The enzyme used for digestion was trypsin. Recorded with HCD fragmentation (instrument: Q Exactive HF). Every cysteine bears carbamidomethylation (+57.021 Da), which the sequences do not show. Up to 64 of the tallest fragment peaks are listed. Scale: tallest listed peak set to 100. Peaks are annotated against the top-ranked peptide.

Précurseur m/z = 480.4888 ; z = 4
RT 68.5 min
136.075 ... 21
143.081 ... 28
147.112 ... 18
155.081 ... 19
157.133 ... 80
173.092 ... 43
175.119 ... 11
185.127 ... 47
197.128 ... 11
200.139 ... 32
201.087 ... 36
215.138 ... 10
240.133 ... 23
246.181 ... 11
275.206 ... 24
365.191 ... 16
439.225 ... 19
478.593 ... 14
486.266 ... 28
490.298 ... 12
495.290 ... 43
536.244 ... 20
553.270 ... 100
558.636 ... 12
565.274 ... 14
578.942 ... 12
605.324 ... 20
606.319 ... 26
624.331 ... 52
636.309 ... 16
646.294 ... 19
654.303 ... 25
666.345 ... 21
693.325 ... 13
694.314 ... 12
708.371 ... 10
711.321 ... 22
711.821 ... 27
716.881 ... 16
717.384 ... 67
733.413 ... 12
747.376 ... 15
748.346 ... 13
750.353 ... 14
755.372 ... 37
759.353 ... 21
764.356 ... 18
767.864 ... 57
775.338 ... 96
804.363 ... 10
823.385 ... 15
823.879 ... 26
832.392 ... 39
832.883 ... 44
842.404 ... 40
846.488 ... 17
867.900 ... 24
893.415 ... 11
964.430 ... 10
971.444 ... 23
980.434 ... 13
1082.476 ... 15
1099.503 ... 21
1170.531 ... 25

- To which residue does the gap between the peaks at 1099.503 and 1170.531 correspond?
  The step is 71.028; alanine (A) has residue mass 71.037 and matches it.

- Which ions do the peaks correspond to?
  147.112: y1
275.206: y2
495.290: y4
624.331: y5
755.372: y6
842.404: y7
971.444: y8
1099.503: y9
1170.531: y10
654.303: y11(2+)
711.321: y12(2+)
767.864: y13(2+)
832.392: y14(2+)
867.900: y15(2+)
578.942: y15(3+)
185.127: b2
606.319: y5-18
1082.476: y9-17
759.353: y13-17(2+)
823.385: y14-18(2+)
823.879: y14-17(2+)
157.133: a2
143.081: AA internal
173.092: AE-28 internal
201.087: AE internal
365.191: LNH internal
136.075: Y immonium
711.821: y12(2+) isotope

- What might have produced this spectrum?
  LAAELNHAQESMEGYKK [0.99]

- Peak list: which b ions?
  b2.

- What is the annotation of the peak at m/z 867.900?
  The ion at m/z 867.900 is y15(2+), corresponding to the last 15 residues (AELNHAQESMEGYKK), charge 2+.

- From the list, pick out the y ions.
  y1, y2, y4, y5, y6, y7, y8, y9, y10, y11, y12, y13, y14 and y15.